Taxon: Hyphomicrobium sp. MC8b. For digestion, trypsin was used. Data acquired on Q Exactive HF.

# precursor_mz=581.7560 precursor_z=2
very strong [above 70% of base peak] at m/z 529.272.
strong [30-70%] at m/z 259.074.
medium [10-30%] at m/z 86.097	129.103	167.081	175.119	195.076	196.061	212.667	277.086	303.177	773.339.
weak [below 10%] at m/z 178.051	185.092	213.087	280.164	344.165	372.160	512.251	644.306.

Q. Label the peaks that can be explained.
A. L/I immonium (86.097) | y1+ (175.119) | b2-CH4SO+ (213.087) | b2-H2O+ (259.074) | b2+ (277.086) | y2+ (303.177) | b3-H2O+ (372.160) | y4-NH3+ (512.251) | y4+ (529.272) | y5+ (644.306) | y6+ (773.339)

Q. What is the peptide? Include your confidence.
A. EM[Oxidation]IEDPEQR
How sure: confident, 99%
Lower-ranked matches: none